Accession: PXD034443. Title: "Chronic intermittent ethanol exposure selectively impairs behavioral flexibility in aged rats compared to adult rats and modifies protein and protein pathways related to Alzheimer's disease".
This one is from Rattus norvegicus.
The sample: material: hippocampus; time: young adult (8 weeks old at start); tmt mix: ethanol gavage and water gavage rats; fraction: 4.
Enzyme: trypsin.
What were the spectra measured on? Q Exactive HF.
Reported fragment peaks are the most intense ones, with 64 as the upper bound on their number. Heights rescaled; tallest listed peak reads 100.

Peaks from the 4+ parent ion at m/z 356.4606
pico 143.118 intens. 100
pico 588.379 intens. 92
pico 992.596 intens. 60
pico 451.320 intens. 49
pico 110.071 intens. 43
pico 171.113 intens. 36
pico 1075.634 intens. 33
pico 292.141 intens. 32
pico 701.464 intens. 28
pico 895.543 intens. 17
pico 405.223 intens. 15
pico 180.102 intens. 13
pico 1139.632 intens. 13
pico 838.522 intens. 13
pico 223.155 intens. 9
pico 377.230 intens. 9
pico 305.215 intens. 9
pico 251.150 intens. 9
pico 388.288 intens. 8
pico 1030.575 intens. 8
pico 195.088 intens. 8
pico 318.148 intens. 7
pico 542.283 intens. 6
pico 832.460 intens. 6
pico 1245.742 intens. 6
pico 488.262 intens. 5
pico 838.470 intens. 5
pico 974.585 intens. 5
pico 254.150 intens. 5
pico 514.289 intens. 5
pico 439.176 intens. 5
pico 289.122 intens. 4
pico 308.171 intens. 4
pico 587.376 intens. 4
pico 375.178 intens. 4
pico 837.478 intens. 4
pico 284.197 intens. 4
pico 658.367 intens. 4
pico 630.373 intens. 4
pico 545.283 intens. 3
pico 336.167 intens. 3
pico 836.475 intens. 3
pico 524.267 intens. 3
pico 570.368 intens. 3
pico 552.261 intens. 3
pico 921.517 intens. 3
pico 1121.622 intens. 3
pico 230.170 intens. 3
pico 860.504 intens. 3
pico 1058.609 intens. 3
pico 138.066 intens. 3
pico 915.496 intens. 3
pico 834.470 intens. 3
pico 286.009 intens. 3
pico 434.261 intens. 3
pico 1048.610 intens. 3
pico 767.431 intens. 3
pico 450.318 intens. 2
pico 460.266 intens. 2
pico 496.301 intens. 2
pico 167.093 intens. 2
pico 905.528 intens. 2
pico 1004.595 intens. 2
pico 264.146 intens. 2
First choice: IGIM[Oxidation]PGHIHK[TMTpro], low, 50%; alternatively IGIMP[Oxidation]GHIHK[TMTpro], low, 45%
Measured neutral mass: 1421.813 Da
Peak identities, taking the likeliest candidate: 110.071 H immonium, 143.118 a2, 167.093 internal GH-CO, 171.113 b2, 195.088 internal GH, 223.155 internal HI-CO, 251.150 internal HI, 284.197 b3, 292.141 internal PGH, 305.215 cleaved tag, 308.171 internal GHI, 318.148 internal GIM[Oxidation], 405.223 internal PGHI, 439.176 internal M[Oxidation]PGH, 451.320 y1, 542.283 internal PGHIH, 570.368 y2-H2O, 588.379 y2, 658.367 b7-CH4SO, 701.464 y3, 838.522 y4, 895.543 y5, 992.596 y6, 1075.634 y7-CH4SO, 1139.632 y7, 1245.742 y9-CH4SO